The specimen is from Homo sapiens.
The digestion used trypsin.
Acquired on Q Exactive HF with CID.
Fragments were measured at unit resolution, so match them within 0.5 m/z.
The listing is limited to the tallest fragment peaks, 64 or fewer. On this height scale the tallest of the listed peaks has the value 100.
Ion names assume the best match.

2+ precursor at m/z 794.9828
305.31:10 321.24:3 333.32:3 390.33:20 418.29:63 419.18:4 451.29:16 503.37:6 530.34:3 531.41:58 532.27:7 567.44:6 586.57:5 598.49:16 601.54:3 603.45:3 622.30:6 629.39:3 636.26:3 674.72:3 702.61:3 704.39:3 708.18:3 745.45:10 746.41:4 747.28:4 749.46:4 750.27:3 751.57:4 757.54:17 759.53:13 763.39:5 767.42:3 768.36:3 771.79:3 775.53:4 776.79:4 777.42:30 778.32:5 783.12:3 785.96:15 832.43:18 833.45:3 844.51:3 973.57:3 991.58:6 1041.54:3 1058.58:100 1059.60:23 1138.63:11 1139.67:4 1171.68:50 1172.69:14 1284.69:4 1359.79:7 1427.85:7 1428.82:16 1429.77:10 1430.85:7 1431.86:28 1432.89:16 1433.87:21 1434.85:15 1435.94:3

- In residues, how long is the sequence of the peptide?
  Length: 8 residues.

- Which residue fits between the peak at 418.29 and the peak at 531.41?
  Measured gap 113.12 versus residue mass 113.08: a match to leucine or isoleucine (L/I).

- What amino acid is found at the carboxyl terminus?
  It is lysine (K).

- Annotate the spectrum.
  451.29: y1; 598.49: y2; 745.45: y3; 832.43: y4; 1058.58: y6; 1171.68: y7; 418.29: b1; 531.41: b2; 757.54: b4; 844.51: b5; 991.58: b6; 1138.63: b7; 1041.54: y6-17; 973.57: b6-18; 390.33: a1; 503.37: a2; 785.96: parent-18^2; 419.18: b1+i; 532.27: b2+i; 746.41: y3+i; 833.45: y4+i; 1059.60: y6+i; 1139.67: b7+i; 1172.69: y7+i

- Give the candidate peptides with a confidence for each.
  1. (tmtpro)-ILPESFFK(tmtpro) (confident)

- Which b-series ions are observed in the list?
  b1, b2, b4, b5, b6 and b7.